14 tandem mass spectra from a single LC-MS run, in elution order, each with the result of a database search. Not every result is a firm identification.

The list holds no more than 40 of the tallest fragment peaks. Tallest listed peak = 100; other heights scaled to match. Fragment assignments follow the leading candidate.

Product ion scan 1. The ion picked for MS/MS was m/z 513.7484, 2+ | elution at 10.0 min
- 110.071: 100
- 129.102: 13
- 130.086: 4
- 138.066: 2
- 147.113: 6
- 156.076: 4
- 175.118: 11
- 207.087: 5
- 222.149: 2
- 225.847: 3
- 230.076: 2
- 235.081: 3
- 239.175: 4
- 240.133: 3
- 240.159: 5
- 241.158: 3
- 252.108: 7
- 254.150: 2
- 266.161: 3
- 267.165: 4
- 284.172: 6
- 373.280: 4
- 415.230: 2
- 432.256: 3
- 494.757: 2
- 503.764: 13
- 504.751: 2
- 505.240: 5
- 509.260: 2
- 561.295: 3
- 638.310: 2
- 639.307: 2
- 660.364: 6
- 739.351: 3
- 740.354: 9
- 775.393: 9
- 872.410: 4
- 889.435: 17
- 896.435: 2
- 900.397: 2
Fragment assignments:
110.071: H immonium
889.435: y7
175.118: y1
775.393: y6
252.108: b2
660.364: y5
505.240: prec-NH3^2+
872.410: y7-NH3
235.081: b2-NH3
432.256: y3
561.295: y4
504.751: prec-H2O^2+
230.076: int. ND
415.230: y3-NH3
ID: HNDVEKER
ID confidence: secure
Error: -6.6 ppm | Explained intensity: 61% | Species: Homo sapiens

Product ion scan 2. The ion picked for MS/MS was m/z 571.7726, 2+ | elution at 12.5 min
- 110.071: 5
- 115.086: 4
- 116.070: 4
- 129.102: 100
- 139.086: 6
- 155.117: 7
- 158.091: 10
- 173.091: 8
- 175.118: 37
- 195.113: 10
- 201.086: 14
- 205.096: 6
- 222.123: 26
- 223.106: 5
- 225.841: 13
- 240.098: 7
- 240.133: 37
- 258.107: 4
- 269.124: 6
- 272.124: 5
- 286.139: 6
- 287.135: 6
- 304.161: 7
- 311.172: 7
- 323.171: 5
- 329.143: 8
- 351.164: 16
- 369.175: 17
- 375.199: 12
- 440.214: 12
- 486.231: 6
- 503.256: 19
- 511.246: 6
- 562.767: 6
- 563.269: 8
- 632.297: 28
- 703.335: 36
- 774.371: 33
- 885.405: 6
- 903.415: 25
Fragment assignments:
240.133: b2
175.118: y1
703.335: y6
774.371: y7
632.297: y5
222.123: b2-H2O
903.415: y8
503.256: y4
369.175: b3
351.164: b3-H2O
201.086: int. EA
440.214: b4
375.199: y3
158.091: y1-NH3
173.091: int. EA-CO
329.143: int. AEQ
304.161: y2
240.098: int. EQ-H2O
486.231: y4-NH3
511.246: b5
885.405: y8-H2O
562.767: prec-H2O^2+
287.135: y2-NH3
223.106: b2-NH3
272.124: int. EAA
258.107: int. EQ
ID: (pyro)-EKEAAEQAER
ID confidence: favoured

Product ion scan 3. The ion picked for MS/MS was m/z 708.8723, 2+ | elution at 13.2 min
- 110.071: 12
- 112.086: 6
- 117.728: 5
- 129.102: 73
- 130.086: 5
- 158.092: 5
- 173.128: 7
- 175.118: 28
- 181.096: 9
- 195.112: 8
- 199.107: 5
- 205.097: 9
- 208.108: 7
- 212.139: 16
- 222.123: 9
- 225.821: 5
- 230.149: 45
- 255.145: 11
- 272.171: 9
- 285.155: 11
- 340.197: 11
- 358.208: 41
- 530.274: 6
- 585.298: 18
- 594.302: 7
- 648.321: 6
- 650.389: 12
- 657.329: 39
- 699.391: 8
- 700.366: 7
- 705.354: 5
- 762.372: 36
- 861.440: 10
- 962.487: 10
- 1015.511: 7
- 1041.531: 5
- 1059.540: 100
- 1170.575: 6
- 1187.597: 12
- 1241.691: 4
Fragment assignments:
1059.540: y11
230.149: b2
358.208: b3
762.372: y8
175.118: y1
585.298: y12-H2O^2+
212.139: b2-H2O
1187.597: y12
340.197: b3-H2O
255.145: y2-NH3
861.440: y9
962.487: y10
272.171: y2
181.096: int. PT-H2O
700.366: prec-NH3^2+
594.302: y12^2+
530.274: y11^2+
1170.575: y12-NH3
112.086: R-NH3 immonium
1041.531: y11-H2O
705.354: y7
199.107: int. PT
158.092: y1-NH3
ID: TKQPTVGGTSSTPR
ID confidence: secure
Error: -4.8 ppm | Explained intensity: 64% | Species: Homo sapiens

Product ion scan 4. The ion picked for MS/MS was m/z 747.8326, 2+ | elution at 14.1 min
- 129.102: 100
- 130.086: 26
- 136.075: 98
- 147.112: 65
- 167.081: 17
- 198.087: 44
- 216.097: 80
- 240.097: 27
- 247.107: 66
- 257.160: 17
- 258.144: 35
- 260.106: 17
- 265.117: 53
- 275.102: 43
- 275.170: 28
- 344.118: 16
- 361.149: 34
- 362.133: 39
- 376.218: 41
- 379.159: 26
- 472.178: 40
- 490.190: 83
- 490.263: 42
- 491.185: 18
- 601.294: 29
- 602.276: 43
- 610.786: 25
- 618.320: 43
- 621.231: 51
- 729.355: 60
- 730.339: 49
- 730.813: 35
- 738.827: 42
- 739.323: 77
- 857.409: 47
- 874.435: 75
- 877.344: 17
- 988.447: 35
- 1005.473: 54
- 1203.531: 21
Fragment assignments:
129.102: y1-H2O
136.075: Y immonium
490.190: b4
216.097: int. SQ
739.323: prec-NH3^2+
874.435: y7
247.107: a2
147.112: y1
729.355: y6-NH3
1005.473: y8
621.231: b5
857.409: y7-NH3
198.087: int. SQ-H2O
275.102: b2
618.320: y5
602.276: y10-NH3^2+
490.263: y4
738.827: prec-H2O^2+
376.218: y3
472.178: b4-H2O
362.133: b3
988.447: y8-NH3
258.144: y2-NH3
361.149: int. YSQ-H2O
601.294: y5-NH3
275.170: y2
130.086: y1-NH3
379.159: int. YSQ
610.786: y10^2+
1203.531: y10-NH3
877.344: b7
260.106: int. QM
257.160: y2-H2O
ID: (pyro)-EYSQMQQQNTQK
ID confidence: favoured

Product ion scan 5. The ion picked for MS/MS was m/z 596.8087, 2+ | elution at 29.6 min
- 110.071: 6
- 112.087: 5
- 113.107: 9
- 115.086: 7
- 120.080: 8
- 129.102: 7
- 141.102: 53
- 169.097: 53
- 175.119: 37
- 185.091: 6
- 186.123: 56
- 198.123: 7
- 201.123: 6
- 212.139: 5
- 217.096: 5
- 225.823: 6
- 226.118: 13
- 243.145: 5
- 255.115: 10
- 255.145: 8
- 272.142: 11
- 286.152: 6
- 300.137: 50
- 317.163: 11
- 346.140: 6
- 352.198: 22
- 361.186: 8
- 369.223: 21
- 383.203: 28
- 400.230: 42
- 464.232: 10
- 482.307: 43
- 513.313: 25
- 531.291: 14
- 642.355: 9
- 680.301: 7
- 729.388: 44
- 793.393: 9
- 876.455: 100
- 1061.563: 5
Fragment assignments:
876.455: y7
300.137: b2-NH3
729.388: y6
400.230: y3
175.119: y1
383.203: y3-NH3
513.313: y4
531.291: y8^2+
226.118: int. PQ
317.163: b2
464.232: b3
642.355: y5
793.393: b6
120.080: F immonium
680.301: b5
198.123: int. PQ-CO
286.152: y2-NH3
112.087: R-NH3 immonium
1061.563: y8
ID: MK(cam)FSEIPQR
ID confidence: favoured

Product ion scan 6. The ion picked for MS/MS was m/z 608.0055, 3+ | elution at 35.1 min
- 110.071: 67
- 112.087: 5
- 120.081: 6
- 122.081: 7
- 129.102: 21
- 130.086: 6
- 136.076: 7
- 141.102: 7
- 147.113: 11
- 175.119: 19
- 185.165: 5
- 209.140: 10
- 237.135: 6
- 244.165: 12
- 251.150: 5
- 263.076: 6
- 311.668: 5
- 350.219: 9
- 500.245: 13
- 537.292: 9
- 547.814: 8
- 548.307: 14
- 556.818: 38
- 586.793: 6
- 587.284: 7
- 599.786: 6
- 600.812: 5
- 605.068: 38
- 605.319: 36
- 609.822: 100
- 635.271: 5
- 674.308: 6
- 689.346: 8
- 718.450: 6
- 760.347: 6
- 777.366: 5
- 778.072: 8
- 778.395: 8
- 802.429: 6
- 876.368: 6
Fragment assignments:
110.071: H immonium
129.102: y1-H2O
244.165: y2
147.113: y1
537.292: y15^3+
350.219: b3
689.346: y7
130.086: y1-NH3
802.429: y8
185.165: a2
ID: VIHVESGK(cam)ILTGTDAPK
ID confidence: outside chance
Other possibilities: VIHVE(cam)SGKILTGTDAPK (outside chance)

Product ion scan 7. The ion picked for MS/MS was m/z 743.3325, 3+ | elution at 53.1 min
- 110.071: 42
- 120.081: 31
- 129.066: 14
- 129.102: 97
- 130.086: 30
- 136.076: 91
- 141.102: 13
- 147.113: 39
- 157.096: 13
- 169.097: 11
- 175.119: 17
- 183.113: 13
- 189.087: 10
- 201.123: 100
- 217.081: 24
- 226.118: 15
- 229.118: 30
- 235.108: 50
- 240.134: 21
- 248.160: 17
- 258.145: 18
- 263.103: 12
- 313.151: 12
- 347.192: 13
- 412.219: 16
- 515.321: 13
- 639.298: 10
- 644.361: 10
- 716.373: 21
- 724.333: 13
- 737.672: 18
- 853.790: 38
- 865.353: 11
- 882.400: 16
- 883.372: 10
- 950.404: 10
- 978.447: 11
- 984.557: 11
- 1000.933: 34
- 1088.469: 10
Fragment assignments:
201.123: a2
129.102: y1-H2O
136.076: Y immonium
147.113: y1
130.086: y1-NH3
229.118: b2
258.145: y2-H2O
347.192: y3
978.447: y8-NH3
865.353: y7-NH3
639.298: y5
ID: DLTD(-h2o)EEKQEYLNEYEAEK
ID confidence: outside chance
Other possibilities: DLT(-h2o)DEEKQEYLNEYEAEK (outside chance); DLTDEE(-h2o)KQEYLNEYEAEK (outside chance); DLTDEEKQE(-h2o)YLNEYEAEK (outside chance)

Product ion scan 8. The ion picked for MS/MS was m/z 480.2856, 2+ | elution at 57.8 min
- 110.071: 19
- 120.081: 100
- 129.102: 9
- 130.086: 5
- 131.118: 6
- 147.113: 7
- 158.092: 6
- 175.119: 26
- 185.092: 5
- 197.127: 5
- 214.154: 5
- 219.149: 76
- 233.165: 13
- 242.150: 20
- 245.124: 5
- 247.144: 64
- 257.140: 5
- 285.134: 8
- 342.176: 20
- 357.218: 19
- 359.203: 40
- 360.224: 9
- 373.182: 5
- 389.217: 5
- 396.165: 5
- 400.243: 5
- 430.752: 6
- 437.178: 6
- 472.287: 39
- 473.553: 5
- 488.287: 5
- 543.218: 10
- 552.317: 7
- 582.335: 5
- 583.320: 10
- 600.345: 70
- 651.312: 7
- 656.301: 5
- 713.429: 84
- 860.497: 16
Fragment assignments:
120.081: F immonium
713.429: y6
219.149: a2
600.345: y5
247.144: b2
359.203: y3
472.287: y4
175.119: y1
342.176: y3-NH3
242.150: int. IQ
357.218: y6^2+
860.497: y7
583.320: y5-NH3
360.224: b3
430.752: y7^2+
158.092: y1-NH3
488.287: b4
245.124: y2-NH3
185.092: int. PS
582.335: y5-H2O
389.217: int. FIQ
214.154: int. IQ-CO
ID: VFIQLPSR
ID confidence: secure
Error: -3.5 ppm | Explained intensity: 83%

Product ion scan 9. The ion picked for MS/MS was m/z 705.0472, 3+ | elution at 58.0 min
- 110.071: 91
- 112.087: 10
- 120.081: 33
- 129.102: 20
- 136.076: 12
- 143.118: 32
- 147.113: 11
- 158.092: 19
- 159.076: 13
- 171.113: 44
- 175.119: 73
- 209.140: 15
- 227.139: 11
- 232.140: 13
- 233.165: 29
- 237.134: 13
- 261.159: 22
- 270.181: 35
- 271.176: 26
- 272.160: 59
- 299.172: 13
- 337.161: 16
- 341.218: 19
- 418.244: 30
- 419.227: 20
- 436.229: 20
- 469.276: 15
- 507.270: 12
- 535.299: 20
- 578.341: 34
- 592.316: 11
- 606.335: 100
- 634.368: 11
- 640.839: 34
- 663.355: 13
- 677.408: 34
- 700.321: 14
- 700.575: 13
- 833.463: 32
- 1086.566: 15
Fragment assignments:
110.071: H immonium
171.113: b2
270.181: b3
640.839: y12^2+
143.118: a2
833.463: b8
129.102: y1-H2O
341.218: b4
1086.566: y10
469.276: b5
299.172: int. VAQ
663.355: b6
592.316: y11^2+
147.113: y1
ID: AVVAQH(cam)VAPPPGIVEIDSEK
ID confidence: outside chance

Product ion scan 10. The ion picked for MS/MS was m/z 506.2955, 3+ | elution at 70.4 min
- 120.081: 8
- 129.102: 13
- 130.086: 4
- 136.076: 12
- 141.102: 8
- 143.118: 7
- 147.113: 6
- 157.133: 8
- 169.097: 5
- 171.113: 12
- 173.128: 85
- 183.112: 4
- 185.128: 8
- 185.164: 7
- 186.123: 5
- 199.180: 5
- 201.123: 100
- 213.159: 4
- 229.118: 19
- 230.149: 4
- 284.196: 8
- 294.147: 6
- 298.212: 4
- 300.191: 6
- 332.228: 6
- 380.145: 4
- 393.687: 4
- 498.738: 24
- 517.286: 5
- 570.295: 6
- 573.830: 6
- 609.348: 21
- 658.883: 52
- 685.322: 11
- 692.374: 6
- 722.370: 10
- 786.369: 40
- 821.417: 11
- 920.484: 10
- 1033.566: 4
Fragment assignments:
201.123: b2
173.128: a2
658.883: y11^2+
609.348: y10^2+
229.118: int. VE
129.102: y1-H2O
171.113: int. VA
821.417: y6
920.484: y7
185.128: int. AL
157.133: int. AL-CO
284.196: int. LVA
185.164: int. LV-CO
143.118: int. VA-CO
573.830: y9^2+
147.113: y1
300.191: b3
332.228: y2
692.374: y5
517.286: y8^2+
1033.566: y8
298.212: int. ALL
130.086: y1-NH3
183.112: b2-H2O
213.159: int. LV
ID: SLVALLVETQMK(cam)K
ID confidence: probable
Error: -3.1 ppm | Explained intensity: 73%

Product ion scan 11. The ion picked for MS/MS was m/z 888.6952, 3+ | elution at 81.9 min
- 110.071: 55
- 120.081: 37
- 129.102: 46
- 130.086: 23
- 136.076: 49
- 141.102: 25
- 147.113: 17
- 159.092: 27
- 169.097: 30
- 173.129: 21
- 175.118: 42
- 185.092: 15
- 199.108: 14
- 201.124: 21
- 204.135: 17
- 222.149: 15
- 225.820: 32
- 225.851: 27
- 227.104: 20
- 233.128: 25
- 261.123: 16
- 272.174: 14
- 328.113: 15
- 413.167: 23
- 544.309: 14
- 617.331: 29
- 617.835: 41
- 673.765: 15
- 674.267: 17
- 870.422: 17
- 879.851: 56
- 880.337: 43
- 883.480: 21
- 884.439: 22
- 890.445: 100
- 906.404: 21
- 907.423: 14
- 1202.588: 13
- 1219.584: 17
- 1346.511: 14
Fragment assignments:
879.851: y15^2+
136.076: Y immonium
129.102: y1-H2O
120.081: F immonium
130.086: y1-NH3
413.167: int. PAED
906.404: b8
147.113: y1
674.267: y11^2+ isotope
673.765: y11^2+
328.113: int. DPD
1346.511: y11
ID: GEPYMSIQPAEDPDDYDD(cam)GFSMK
ID confidence: outside chance
Other possibilities: GEPYMSIQPAEDPDDYD(cam)DGFSMK (outside chance); GEPYMSIQPAEDPD(cam)DYDDGFSMK (outside chance); GEPYMSIQPAEDPDD(cam)YDDGFSMK (outside chance)

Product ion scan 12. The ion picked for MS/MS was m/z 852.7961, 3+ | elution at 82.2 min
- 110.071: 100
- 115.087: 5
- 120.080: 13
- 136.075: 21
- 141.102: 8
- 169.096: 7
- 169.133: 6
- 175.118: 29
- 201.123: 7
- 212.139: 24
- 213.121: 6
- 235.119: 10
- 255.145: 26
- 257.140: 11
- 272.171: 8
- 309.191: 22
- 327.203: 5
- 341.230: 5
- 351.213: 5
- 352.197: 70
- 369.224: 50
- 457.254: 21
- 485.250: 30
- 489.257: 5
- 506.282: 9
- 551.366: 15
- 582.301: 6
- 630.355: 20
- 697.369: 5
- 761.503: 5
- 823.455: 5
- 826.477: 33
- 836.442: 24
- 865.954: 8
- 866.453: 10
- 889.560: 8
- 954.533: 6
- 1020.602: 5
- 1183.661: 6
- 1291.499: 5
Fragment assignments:
826.477: y8
175.118: y1
136.075: Y immonium
630.355: y6
551.366: b5
866.453: b14^2+ isotope
865.954: b14^2+
889.560: b8
954.533: y9
1183.661: b10
341.230: b3
1020.602: b9
761.503: b7
ID: RAIPLPIQMYYQQQPVST(-h2o)SVVR
ID confidence: outside chance
Other possibilities: RAIPLPIQMYYQQQPVSTS(-h2o)VVR (outside chance); RAIPLPIQMYYQQQPVS(-h2o)TSVVR (outside chance)
Species: Homo sapiens

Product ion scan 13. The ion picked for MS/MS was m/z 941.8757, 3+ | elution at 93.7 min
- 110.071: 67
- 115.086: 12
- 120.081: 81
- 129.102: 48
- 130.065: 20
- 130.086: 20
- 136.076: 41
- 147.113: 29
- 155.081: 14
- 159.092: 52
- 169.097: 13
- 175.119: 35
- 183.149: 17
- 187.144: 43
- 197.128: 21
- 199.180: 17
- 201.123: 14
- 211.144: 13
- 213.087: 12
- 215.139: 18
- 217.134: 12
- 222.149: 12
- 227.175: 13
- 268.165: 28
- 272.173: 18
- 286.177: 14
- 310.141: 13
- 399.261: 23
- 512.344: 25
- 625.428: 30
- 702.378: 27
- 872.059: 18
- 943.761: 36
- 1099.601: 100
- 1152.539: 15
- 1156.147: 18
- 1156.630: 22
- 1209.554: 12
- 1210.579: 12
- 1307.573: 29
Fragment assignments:
1099.601: y20^2+
110.071: H immonium
129.102: y1-H2O
187.144: a2
625.428: b6
147.113: y1
268.165: b3-H2O
702.378: y6
512.344: b5
399.261: b4
197.128: b2-H2O
130.086: y1-NH3
1156.147: y21^2+
215.139: b2
183.149: int. LP-CO
199.180: int. LL-CO
286.177: b3
201.123: int. IS
211.144: int. LP
310.141: int. PPD
227.175: int. LL
213.087: int. PD
ID: LTALLLPPDPIVINHVISVDPSDQKK isolated at M+1
ID confidence: probable
Explained intensity: 57% | Species: Homo sapiens

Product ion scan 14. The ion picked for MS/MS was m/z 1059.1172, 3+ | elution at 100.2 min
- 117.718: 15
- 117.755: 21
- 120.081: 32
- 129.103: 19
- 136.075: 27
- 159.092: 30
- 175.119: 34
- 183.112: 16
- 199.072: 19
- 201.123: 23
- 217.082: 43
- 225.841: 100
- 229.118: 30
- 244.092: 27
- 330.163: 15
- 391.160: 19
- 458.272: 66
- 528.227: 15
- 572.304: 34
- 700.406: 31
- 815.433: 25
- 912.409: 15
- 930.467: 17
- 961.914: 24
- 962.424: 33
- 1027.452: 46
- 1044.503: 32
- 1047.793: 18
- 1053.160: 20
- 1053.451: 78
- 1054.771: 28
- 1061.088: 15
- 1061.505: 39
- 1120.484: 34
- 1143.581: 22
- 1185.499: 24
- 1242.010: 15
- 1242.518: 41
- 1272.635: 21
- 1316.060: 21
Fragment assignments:
1053.451: prec-NH3^3+
458.272: y4
1027.452: y17^2+
217.082: int. DT
1242.518: y20^2+ isotope
1120.484: y18^2+
572.304: y5
175.119: y1
962.424: y16^2+ isotope
120.081: F immonium
1044.503: y9
700.406: y6
159.092: W immonium
229.118: b2
244.092: int. NE
136.075: Y immonium
815.433: y7
961.914: y16^2+
201.123: a2
1143.581: y10
1272.635: y11
391.160: int. FNE
199.072: int. DT-H2O
930.467: y8
1242.010: y20^2+
330.163: b3
528.227: b5-H2O
ID: LDTDTFNEWMNEEDYEVNDDKNPVSR
ID confidence: secure
Error: -2.0 ppm | Explained intensity: 70% | Species: Homo sapiens

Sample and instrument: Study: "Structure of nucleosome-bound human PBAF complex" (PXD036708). Sampled organism(s): Homo sapiens. Structural study of the recombinant 13-subunit human PBAF chromatin remodeling complex bound to an in vitro acetylated nucleosome in the ADP-BeF3 state. Cross-linking mass spectrometry of the PBAF-nucleosome complex supported cryo-EM model building; the three runs are repeat injections of one cross-linked sample. Digestion protease: trypsin. Measured on Q Exactive (HCD).